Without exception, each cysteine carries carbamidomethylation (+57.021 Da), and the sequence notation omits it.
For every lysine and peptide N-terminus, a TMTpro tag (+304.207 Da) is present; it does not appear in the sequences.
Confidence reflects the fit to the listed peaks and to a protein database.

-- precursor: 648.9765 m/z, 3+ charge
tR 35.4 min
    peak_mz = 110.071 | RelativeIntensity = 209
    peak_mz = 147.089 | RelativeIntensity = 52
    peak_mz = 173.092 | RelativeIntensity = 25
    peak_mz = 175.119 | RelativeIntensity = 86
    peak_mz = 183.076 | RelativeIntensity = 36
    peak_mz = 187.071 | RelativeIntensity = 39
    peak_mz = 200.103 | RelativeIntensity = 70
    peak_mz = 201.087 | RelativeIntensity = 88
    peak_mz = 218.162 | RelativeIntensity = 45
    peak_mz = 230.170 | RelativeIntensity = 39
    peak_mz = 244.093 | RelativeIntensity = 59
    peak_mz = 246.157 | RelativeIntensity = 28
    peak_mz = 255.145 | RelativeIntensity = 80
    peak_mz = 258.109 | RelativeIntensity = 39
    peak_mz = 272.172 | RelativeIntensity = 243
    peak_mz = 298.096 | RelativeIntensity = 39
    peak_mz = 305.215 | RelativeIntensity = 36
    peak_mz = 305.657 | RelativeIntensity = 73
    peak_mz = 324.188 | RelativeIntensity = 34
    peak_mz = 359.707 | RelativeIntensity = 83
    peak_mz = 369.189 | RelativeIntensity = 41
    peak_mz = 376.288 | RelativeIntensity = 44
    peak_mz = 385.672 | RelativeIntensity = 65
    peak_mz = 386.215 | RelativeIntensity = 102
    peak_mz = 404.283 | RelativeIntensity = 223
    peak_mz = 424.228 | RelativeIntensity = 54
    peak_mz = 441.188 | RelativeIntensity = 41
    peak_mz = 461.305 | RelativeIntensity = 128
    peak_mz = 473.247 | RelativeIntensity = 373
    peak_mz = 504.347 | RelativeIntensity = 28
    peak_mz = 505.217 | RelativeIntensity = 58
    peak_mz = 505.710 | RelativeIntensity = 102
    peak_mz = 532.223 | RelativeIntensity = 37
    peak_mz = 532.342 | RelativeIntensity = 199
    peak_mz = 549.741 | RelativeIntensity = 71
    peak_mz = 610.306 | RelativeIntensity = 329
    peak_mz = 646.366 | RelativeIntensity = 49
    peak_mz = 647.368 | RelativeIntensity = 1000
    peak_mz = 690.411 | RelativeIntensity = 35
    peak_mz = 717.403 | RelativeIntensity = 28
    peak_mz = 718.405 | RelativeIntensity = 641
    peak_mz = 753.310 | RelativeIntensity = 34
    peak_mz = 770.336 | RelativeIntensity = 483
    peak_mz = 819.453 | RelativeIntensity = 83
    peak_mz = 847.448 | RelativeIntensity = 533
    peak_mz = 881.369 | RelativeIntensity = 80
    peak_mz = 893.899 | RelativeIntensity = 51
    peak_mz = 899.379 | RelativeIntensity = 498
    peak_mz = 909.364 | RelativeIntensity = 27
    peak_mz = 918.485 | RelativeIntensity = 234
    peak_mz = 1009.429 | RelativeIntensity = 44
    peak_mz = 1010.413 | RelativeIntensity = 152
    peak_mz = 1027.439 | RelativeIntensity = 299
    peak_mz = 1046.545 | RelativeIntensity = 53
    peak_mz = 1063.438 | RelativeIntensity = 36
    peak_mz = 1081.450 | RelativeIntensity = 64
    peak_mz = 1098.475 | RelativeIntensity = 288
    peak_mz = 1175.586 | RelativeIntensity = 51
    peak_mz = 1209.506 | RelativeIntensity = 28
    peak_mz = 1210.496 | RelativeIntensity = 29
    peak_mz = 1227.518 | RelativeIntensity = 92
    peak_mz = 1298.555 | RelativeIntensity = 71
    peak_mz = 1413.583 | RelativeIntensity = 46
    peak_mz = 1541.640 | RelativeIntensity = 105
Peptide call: VGADAEAQECHSNPR
Confidence: 99%
Lower-ranked matches: -
Calculated mass: 1943.9080 Da; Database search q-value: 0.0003; Protein's organism: Mus musculus; Observed mass: 1943.908 Da; Order taken from the database: none
Peaks accounted for: 175.119: y1; 272.172: y2; 386.215: y3; 473.247: y4; 610.306: y5; 305.657: y5(2+); 770.336: y6; 385.672: y6(2+); 899.379: y7; 1027.439: y8; 1098.475: y9; 549.741: y9(2+); 1227.518: y10; 1298.555: y11; 1413.583: y12; 1541.640: y14; 404.283: b1; 461.305: b2; 532.342: b3; 647.368: b4; 718.405: b5; 847.448: b6; 918.485: b7; 1046.545: b8; 1175.586: b9; 255.145: y2-17; 369.189: y3-17; 753.310: y6-17; 881.369: y7-18; 441.188: y7-18(2+); 1009.429: y8-18; 1010.413: y8-17; 505.217: y8-18(2+); 505.710: y8-17(2+); 1081.450: y9-17; 1209.506: y10-18; 1210.496: y10-17; 376.288: a1; 504.347: a3; 690.411: a5; 819.453: a6; 173.092: AE-28 internal; 183.076: AE-18 internal; 187.071: AD internal; 200.103: AQ internal; 201.087: AE internal; 244.093: GAD internal; 258.109: QE internal; 298.096: CH internal; 110.071: imm(H); 305.215: intact tag

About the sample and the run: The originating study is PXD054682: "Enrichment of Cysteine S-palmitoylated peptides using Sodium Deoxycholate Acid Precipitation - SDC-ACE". The study covers Acyrthosiphon pisum and Mus musculus. The digest was prepared with trypsin. Frag. method: HCD.